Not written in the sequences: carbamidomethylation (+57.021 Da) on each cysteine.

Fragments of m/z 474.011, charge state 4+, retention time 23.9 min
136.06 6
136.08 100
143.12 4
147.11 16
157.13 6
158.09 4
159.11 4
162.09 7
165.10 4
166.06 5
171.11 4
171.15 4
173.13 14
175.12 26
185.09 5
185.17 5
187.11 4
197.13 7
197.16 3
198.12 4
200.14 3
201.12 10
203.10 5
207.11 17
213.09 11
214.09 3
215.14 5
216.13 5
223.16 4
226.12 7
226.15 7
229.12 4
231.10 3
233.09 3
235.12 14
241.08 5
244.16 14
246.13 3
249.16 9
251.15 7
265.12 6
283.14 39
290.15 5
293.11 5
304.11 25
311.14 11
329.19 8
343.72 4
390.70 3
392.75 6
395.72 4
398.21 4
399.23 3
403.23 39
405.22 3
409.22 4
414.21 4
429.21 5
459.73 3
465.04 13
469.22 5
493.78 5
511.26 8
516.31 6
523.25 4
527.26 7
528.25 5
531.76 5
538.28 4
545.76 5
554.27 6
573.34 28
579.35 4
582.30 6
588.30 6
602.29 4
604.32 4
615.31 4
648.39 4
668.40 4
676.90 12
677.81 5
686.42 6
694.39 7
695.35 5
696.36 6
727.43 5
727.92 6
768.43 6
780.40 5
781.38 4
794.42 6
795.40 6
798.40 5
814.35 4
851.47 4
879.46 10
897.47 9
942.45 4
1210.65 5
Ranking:
* FYETGSIRPGVIGGSKPK: near certain, 99%
Modifications: none
Elemental formula: C86H137N23O25
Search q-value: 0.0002
Protein: Paired domain-containing protein (pdam_00019284, A0A3M6UGD1)
Location: 64-81
Residues the ladder does not order: F1-Y2, S6-V11, G14-K16
Identified fragments:
- 147.11: y1
- 244.16: y2
- 516.31: y5
- 573.34: y6
- 686.42: y7
- 343.72: y7++
- 648.39: y13++
- 676.90: y14++
- 727.43: y15++
- 311.14: b2
- 604.32: b11++
- 226.15: y2-H2O
- 668.40: y7-H2O
- 469.22: b8-NH3++
- 283.14: a2
- 136.08: imm. Y
- 727.92: y15++ iso1

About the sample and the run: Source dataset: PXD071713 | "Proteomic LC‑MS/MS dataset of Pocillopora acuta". Organism of origin: Pocillopora acuta. Experimental condition: material: whole larvae (pool of 10); time: stage 4 settler. Cleavage enzyme: trypsin. Acquisition details: instrument Q Exactive HF, fragmentation HCD.